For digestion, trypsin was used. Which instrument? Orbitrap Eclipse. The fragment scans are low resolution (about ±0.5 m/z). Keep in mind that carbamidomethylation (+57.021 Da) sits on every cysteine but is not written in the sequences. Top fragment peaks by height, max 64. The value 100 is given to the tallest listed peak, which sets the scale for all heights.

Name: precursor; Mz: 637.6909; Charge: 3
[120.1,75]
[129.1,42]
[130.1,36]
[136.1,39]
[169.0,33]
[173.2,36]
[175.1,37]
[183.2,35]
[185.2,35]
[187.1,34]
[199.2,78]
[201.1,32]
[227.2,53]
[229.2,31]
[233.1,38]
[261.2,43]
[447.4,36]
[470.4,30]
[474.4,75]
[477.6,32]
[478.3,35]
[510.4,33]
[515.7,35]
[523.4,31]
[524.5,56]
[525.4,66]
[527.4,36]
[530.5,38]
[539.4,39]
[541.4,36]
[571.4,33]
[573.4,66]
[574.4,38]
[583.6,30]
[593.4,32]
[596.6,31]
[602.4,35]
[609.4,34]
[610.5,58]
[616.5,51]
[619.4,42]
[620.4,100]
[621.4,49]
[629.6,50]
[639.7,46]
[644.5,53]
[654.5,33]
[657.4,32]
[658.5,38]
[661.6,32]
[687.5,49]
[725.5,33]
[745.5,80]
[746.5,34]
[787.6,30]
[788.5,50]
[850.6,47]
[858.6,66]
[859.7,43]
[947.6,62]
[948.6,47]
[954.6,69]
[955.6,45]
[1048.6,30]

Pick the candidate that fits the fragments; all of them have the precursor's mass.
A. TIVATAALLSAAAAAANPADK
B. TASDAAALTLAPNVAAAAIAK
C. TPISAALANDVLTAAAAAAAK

(C)

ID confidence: very high
Annotated peaks: [(573.4, "y7"), (644.5, "y8"), (745.5, "y9"), (858.6, "y10"), (629.6, "y14^2"), (199.2, "b2"), (470.4, "b5"), (541.4, "b6"), (654.5, "b7"), (725.5, "b8"), (954.6, "b10"), (527.4, "b11^2"), (746.5, "y9+i"), (859.7, "y10+i"), (955.6, "b10+i")]